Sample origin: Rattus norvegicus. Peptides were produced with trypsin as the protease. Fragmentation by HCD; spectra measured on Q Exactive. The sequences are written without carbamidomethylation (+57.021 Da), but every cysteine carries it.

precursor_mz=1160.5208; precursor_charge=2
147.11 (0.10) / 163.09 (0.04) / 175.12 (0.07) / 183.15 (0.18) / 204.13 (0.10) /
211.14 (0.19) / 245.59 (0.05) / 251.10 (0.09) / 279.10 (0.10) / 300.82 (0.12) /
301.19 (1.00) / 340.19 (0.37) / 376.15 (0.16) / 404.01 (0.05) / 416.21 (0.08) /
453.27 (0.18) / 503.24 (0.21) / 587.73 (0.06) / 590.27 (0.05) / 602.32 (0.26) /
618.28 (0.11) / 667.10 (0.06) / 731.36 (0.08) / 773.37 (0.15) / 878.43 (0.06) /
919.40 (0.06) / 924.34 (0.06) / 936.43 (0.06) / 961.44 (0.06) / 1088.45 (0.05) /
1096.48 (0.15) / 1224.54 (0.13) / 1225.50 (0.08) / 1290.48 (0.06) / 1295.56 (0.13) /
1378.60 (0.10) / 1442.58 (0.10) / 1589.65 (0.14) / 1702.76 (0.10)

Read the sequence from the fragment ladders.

At charge 2+, a precursor m/z of 1160.5208 gives a neutral mass of 2319.027 Da.

The y series goes from the C-terminus, and its starting value is water plus a proton (19.018):
y1 147.11: +128.09 = K
y2 204.13: +57.02 = G
y3 301.19: +97.06 = P
y4 416.21: +115.02 = D
y5 503.24: +87.03 = S
y6 602.32: +99.08 = V
y8 773.37: +171.05 = a gap consistent with G + N
y9 936.43: +163.06 = Y
y10 1096.48: +160.05 = C(+57.02)
y12 1295.56: +199.08 = a gap consistent with A + Q
y13 1442.58: +147.02 = M(+15.99)
y14 1589.65: +147.07 = F
From the last y ion up to MH+: 730.38 = an unresolved gap

b series, N-terminal residue first, counted from a proton (1.007):
b2 279.10: +278.09 = a gap consistent with D + Y, or F + M, or M + M(+15.99)
b3 376.15: +97.05 = P
b5 618.28: +242.13 = a gap consistent with E + L/I, or K + N
b6 731.36: +113.08 = L/I
b7 878.43: +147.07 = F

What the steps support is {278.09}P{242.13}LFM[Oxidation]{199.08}CY{171.05}VSDPGK; they leave the rest open. L = Leu or Ile.

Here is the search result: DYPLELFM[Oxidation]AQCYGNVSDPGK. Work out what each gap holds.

DY accounts for the 278.09 gap (calc. 278.090).
LE accounts for the 242.13 gap (calc. 242.127).
AQ accounts for the 199.08 gap (calc. 199.096).
GN accounts for the 171.05 gap (calc. 171.064).
Calculated mass 2319.019 Da; observed 2319.027 Da.

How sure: near certain, 99%
Marked peaks:
mz,ion
147.11,y1
204.13,y2
301.19,y3
416.21,y4
503.24,y5
602.32,y6
773.37,y8
936.43,y9
1096.48,y10
1295.56,y12
1442.58,y13
1589.65,y14
1702.76,y15
279.10,b2
376.15,b3
618.28,b5
731.36,b6
878.43,b7
1224.54,b10
919.40,y9-NH3
1378.60,y13-CH4SO
251.10,a2
183.15,internal-PL-CO
211.14,internal-PL
340.19,internal-PLE
453.27,internal-PLEL